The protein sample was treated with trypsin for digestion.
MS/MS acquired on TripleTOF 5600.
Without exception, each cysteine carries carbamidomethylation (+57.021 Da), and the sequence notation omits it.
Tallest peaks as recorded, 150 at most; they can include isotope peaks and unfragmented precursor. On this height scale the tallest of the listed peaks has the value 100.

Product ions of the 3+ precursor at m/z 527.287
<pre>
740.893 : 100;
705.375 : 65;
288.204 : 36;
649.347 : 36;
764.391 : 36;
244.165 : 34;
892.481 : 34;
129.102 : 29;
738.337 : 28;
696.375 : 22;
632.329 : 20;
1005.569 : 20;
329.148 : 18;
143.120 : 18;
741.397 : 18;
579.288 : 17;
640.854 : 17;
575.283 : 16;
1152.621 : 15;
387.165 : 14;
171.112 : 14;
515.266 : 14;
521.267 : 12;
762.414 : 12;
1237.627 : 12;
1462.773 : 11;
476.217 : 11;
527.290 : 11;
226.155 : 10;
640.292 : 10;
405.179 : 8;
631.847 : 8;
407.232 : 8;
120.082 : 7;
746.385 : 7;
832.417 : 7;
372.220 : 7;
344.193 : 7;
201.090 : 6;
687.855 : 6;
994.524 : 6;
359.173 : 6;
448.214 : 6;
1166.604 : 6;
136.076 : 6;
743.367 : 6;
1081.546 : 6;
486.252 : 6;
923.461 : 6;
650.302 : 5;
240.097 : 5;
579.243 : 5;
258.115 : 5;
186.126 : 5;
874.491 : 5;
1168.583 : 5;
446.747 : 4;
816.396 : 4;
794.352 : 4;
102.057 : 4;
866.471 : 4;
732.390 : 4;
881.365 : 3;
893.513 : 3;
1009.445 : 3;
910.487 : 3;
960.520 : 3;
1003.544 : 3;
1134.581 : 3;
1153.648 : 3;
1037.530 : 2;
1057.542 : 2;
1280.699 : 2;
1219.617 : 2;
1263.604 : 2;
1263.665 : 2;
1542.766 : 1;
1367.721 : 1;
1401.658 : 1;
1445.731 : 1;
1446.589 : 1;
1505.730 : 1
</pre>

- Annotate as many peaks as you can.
  120.08 Imm-F, 129.10 y1-H2O, 136.08 Imm-Y, 143.12 a2, 171.11 b2, 226.16 y2-H2O, 244.17 y2, 387.17 internal EQF-H2O, 405.18 internal EQF, 407.23 y3, 446.75 y7 2+, 476.22 internal AEQF, 521.27 y4, 527.29 p 3+, 575.28 b5, 631.85 y10-H2O 2+, 632.33 y5-NH3, 640.85 y10 2+, 696.38 y11-H2O 2+, 705.38 y11 2+, 732.39 y12-NH3 2+, 740.89 y12 2+, 741.40 y12 2+ 13C, 746.39 y6-H2O, 764.39 y6, 892.48 y7, 1005.57 y8, 1152.62 y9, 1263.67 y10-NH3, 1280.70 y10, 1462.77 y12-H2O

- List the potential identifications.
  VAEQFIKDKNYPK
Assignment confidence: 99%

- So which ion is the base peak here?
  m/z 740.893, ion y12 2+, the last 12 residues (AEQFIKDKNYPK), charge 2+.

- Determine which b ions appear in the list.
  b2 and b5.

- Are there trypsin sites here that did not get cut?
  Yes, 2; the enzyme did not cut after K7 and K9.